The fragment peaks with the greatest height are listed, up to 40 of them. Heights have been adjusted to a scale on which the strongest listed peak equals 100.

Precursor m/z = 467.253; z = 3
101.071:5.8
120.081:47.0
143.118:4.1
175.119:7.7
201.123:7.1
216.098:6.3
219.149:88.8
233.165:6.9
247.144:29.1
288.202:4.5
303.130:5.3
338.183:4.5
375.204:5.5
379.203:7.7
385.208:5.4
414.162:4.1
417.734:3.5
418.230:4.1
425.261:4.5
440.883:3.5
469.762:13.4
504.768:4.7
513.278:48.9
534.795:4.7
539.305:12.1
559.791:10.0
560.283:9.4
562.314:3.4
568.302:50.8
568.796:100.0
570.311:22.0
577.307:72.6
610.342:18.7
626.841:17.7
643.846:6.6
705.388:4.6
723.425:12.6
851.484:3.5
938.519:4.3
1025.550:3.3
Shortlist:
* FVQSSQLANHIR (confident, 99%)
Modifications: none | Chemical formula: C61H98N20O18 | Theoretical neutral mass: 1398.7368 Da | Cleavages seen: 11 of 11 | Precursor neutral mass: 1398.737 Da | Residues the ladder does not order: none
Labelled peaks: 175.12 (y1+ +R) | 288.20 (y2+ +I) | 425.26 (y3+ +H) | 539.31 (y4+ +N) | 610.34 (y5+ +A) | 723.43 (y6+ +L) | 851.48 (y7+ +Q) | 938.52 (y8+ +S) | 469.76 (y8++) | 1025.55 (y9+ +S) | 513.28 (y9++) | 577.31 (y10++ +Q) | 385.21 (y10+++) | 626.84 (y11++ +V) | 418.23 (y11+++) | 247.14 (b2+ +FV) | 375.20 (b3+ +Q) | 417.73 (y7-NH3++) | 504.77 (y9-NH3++) | 568.30 (y10-H2O++) | 568.80 (y10-NH3++) | 219.15 (a2+) | 216.10 (internal QS) | 303.13 (internal QSS) | 101.07 (Q immonium) | 120.08 (F immonium)

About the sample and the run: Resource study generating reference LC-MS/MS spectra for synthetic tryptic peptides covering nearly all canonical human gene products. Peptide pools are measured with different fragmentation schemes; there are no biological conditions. Sample details: run type: standard. How were the ions fragmented? By HCD. Sample: chemically synthesised peptides.